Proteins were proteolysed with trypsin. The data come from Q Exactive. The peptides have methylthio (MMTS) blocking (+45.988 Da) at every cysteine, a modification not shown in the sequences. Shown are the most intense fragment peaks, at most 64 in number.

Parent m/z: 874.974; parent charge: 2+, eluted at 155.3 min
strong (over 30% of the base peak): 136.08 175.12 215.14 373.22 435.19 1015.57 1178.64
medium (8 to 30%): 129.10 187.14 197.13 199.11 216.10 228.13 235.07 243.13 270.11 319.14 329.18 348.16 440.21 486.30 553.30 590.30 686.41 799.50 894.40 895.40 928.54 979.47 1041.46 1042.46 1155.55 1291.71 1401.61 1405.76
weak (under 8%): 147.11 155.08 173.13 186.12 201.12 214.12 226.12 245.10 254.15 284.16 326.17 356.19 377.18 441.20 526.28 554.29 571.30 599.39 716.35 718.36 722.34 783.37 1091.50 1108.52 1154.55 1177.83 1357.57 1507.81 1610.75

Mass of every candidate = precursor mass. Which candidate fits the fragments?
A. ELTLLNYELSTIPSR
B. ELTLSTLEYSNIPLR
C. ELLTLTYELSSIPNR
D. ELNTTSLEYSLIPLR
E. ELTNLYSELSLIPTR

E
Matched b and y fragment ions: 4 for A, 3 for B, 3 for C, 3 for D and 13 for E.

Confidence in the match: very high
Ion assignments: 175.12 y1, 373.22 y3, 486.30 y4, 599.39 y5, 686.41 y6, 799.50 y7, 928.54 y8, 1015.57 y9, 1178.64 y10, 1291.71 y11, 1405.76 y12, 243.13 b2, 571.30 b5, 356.19 y3-NH3, 326.17 b3-H2O, 440.21 b4-H2O, 553.30 b5-H2O, 716.35 b6-H2O, 215.14 a2, 173.13 internal LS-CO, 199.11 internal PT, 201.12 internal LS, 216.10 internal TN, 228.13 internal NL, 329.18 internal LTN, 136.08 immonium Y